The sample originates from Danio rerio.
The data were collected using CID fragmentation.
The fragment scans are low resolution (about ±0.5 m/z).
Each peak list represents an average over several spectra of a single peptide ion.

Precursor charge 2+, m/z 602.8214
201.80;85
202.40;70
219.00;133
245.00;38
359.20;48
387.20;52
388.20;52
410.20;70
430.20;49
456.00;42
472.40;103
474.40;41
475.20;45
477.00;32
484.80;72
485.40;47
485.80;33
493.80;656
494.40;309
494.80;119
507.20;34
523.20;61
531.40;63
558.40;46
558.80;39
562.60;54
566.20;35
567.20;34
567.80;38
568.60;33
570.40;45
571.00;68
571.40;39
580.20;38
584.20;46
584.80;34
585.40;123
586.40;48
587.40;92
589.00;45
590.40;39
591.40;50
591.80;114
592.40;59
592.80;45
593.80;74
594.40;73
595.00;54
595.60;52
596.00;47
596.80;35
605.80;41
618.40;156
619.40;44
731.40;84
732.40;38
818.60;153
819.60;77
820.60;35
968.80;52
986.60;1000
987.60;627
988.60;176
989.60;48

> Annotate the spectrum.
430.20 = y4, 531.40 = y5 +T, 618.40 = y6 +S, 731.40 = y7 +L, 818.60 = y8 +S, 986.60 = y10 +PA, 493.80 = y10++, 219.00 = b2 +AM[Oxidation], 387.20 = b4 +PA, 474.40 = b5 +S, 587.40 = b6 +L, 619.40 = y6 M+1, 732.40 = y7 M+1, 819.60 = y8 M+1, 987.60 = y10 M+1

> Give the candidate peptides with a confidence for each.
AM[Oxidation]PASLSTAALR (confident, 99%)

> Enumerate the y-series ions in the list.
y4, y5, y6, y7, y8 and y10.

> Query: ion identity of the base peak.
m/z 986.60, ion y10, the last 10 residues (PASLSTAALR), charge 1+.

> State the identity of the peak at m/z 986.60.
The peak at m/z 986.60 is assigned to y10, which represents the last 10 residues (PASLSTAALR), charge 1+.